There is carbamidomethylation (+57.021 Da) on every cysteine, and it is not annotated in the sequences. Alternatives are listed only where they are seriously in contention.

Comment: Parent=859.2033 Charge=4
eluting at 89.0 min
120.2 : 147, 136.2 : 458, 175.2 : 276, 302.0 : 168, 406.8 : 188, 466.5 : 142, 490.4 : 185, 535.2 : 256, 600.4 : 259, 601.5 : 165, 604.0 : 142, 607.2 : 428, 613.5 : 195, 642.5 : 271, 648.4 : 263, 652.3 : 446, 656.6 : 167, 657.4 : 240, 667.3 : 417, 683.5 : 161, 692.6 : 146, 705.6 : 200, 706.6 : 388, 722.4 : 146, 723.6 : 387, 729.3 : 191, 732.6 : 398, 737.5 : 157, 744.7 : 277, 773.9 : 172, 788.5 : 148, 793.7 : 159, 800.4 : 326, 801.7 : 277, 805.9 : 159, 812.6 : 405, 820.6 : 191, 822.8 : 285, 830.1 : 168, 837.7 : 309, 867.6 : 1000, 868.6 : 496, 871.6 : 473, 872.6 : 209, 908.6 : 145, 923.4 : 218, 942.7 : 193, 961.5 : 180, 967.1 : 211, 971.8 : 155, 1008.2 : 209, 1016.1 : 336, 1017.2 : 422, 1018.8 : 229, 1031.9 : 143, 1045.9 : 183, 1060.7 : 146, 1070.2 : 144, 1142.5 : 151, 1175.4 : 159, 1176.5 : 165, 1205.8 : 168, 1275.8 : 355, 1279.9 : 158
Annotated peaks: y1 +R = 175.2, y4 +DFY = 600.4, y6 +SL = 800.4, y7 +A = 871.6, b13++ = 656.6, b16++ +VCY = 867.6, b6 or b12++ = 607.2, imm. F = 120.2, imm. Y = 136.2, y7 13C = 872.6
Candidate: AVVHSIPKPVALVVCYPSNPTAYVASLDFYR
ID confidence: high
Molecular formula: C160H245N39O43S
Monoisotopic mass: 3432.7904 Da
Mass error: -1.8 ppm
Bonds covered: 6 of 30
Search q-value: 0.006
Protein's organism: Methylorubrum extorquens
Neutral mass: 3432.784 Da

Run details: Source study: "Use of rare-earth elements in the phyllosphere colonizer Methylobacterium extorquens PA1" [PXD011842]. The analysed material came from Methylorubrum extorquens PA1. Proteolysis was carried out with trypsin. Instrument: Orbitrap Fusion (fragmentation by HCD). Fragment tolerance: 0.5 m/z.